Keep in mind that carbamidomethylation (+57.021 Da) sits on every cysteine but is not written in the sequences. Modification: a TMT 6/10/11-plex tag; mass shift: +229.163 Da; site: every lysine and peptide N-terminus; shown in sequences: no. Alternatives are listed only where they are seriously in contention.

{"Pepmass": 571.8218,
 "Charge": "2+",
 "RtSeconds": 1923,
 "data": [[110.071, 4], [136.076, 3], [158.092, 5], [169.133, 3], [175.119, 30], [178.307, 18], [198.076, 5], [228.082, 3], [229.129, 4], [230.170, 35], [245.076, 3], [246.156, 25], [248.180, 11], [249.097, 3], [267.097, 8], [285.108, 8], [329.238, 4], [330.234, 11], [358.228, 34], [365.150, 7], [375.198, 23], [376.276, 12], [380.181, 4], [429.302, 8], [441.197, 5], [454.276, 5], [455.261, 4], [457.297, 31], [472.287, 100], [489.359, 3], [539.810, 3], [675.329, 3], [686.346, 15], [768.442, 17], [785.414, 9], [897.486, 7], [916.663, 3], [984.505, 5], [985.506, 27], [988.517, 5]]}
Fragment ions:
y1 +R	175.12
y2 +A	246.16
y3 +E	375.20
y6 +PVD	686.35
y7 +V	785.41
b1 +Q	358.23
b2 +V	457.30
b5 +PVD	768.44
b6 +E	897.49
y1-NH3	158.09
y2-NH3	229.13
a1	330.23
a2	429.30
int DE	245.08
int PVDE	441.20
whole tag	230.17
Interpretation: QVPVDEAR, 98%
PTMs: only the fixed ones | Molecular formula: C46[13C]4H84N13[15N]O16 | Theoretical neutral mass: 1141.6294 Da | Error: -0.3 ppm | Backbone bonds with an ion: 5 of 7 | From protein: Ras-related protein Ral-B (Ralb, Q9JIW9) | Protein positions: 137-144 | Species: Mus musculus | Neutral mass: 1141.629 Da | Residues the ladder does not order: P3-D5

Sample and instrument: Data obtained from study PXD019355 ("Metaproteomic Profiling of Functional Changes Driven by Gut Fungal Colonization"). The sample under study is from Mus musculus. Recorded for this sample: material: jejunal tissue. Protein digestion was performed with trypsin. Tandem mass spectra were obtained on Orbitrap Fusion Lumos by means of HCD fragmentation.